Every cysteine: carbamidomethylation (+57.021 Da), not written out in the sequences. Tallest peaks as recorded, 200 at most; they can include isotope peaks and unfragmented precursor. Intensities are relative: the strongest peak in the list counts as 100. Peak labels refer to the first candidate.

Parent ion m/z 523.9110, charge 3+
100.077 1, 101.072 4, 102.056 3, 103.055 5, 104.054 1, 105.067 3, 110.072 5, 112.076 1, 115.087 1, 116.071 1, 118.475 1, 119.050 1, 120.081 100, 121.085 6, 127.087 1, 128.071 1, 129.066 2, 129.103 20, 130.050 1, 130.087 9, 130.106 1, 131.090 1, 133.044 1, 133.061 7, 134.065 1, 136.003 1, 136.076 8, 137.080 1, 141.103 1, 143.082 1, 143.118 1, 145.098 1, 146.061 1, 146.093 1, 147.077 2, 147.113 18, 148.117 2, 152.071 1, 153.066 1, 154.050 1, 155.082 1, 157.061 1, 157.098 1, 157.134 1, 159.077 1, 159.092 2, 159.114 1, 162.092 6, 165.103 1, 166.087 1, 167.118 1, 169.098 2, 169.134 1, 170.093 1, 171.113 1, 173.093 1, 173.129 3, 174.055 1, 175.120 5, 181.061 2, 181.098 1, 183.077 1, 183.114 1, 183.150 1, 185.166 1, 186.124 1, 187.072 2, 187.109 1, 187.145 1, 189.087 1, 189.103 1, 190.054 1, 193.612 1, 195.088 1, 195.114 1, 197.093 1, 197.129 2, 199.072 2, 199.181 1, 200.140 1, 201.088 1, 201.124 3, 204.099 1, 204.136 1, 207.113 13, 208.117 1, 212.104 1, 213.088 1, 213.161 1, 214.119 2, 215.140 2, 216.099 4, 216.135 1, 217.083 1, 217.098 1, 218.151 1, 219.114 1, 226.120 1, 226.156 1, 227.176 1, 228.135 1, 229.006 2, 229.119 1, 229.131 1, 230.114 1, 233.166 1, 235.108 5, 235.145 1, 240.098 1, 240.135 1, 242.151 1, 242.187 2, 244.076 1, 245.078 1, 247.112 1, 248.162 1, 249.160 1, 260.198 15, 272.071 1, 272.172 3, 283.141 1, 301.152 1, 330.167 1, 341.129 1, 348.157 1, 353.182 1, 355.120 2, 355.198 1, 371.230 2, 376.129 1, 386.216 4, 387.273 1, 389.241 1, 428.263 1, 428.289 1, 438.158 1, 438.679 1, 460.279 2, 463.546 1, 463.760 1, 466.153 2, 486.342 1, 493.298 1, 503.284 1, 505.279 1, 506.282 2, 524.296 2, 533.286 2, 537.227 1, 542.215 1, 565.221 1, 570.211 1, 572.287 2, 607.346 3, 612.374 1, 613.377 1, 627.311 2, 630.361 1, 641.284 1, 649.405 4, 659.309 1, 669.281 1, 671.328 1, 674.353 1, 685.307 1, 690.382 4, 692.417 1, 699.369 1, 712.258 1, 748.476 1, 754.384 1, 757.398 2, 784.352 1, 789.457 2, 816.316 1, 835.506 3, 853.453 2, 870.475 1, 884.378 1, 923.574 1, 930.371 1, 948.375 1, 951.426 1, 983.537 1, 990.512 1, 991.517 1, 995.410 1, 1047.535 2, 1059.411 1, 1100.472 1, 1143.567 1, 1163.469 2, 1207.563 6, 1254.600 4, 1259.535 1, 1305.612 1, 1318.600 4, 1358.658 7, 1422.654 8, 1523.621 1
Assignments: 101.072 = Imm-Q | 102.056 = Imm-E | 104.054 = Imm-M | 110.072 = Imm-H | 120.081 = Imm-F | 121.085 = Imm-F M+1 | 129.103 = y1-H2O | 130.087 = y1-NH3 | 130.106 = y1-H2O M+1 | 131.090 = y1-NH3 M+1 | 133.044 = Imm-C(cam) | 147.113 = y1 | 148.117 = y1 M+1 | 173.093 = internal AE-CO | 183.077 = internal AE-H2O | 195.088 = internal GH | 201.088 = internal AE | 207.113 = a2 | 208.117 = a2 M+1 | 216.099 = internal SQ | 217.098 = b2-H2O | 219.114 = internal FA | 235.108 = b2 | 242.187 = y2-H2O | 247.112 = internal VM(ox) | 260.198 = y2 | 348.157 = internal FAE | 355.120 = internal CGH | 371.230 = y3-H2O | 376.129 = internal SQC | 389.241 = y3 | 460.279 = y4 | 607.346 = y5 | 659.309 = y11-H2O++ | 690.382 = y6-CH4SO | 754.384 = y6 | 789.457 = y7-CH4SO | 853.453 = y7 | 983.537 = y9-CH4SO | 990.512 = y8 | 991.517 = y8 M+1 | 1047.535 = y9 | 1143.567 = y10-CH4SO | 1207.563 = y10 | 1318.600 = y11-NH3 | 1358.658 = y12-CH4SO | 1422.654 = y12
Top candidate: FSQCGHVM(ox)FAEIK, 99%
Mass error: -0.3 ppm
Intensity explained: 61%
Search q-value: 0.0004
Source protein: Myelin expression factor 2 (Myef2, Q8C854)
Residues: 534-546
Protein's organism: Mus musculus
Precursor neutral mass: 1568.711 Da

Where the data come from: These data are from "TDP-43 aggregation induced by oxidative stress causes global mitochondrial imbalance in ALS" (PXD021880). Taxon: Mus musculus. Digest: trypsin. Note that the instrument was Q Exactive HF. Peaks come from MaxQuant's processed lists, in which most multiply charged fragments are given as 1+.